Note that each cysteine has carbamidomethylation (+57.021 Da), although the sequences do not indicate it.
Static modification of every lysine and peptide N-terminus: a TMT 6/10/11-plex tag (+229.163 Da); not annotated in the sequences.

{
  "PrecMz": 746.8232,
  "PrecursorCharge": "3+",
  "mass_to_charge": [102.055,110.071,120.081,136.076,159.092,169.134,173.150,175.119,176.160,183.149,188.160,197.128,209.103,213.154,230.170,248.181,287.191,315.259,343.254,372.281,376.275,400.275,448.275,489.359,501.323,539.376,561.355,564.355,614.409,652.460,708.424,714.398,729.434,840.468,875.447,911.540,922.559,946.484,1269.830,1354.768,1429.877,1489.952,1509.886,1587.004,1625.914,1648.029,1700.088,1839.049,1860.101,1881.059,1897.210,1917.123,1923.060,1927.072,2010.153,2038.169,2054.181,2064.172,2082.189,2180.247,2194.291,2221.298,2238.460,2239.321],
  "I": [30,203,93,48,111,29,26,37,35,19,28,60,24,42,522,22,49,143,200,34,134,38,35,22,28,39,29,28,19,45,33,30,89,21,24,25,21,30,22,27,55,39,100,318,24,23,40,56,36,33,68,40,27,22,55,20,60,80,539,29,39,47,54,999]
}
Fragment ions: 376.275 y1, 561.355 y3, 708.424 y4, 922.559 y6, 1489.952 y9, 1587.004 y10, 1700.088 y11, 343.254 b1, 539.376 b3, 652.460 b4, 315.259 a1, 2238.460 precursor, 120.081 imm F, 230.170 whole tag
Call: LPVLPPKLTLFNAK (99%)
Modified residues: only the fixed ones
Elemental formula: C100[13C]12H187N20[15N]3O23
Monoisotopic mass: 2237.4484 Da
Precursor mass error: -0.3 ppm
Intensity explained: 32%
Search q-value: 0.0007
Protein match: Mimecan (OGN, P20774)
Protein's organism: Homo sapiens
Precursor neutral mass: 2237.448 Da
Residues the ladder does not order: P2-V3, P6-L8, T9-L10, N12-A13

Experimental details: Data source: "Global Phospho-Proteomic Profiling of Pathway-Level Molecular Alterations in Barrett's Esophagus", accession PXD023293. Sample: Homo sapiens. Recorded for this sample: material: esophageal biopsy; multiplexed: Barrett's esophagus, paired adjacent normal and non-Barrett's control biopsies. Proteins were proteolysed with trypsin. What were the spectra measured on? Q Exactive HF-X. Fragment peaks have been charge-reduced to 1+ wherever their charge could be determined.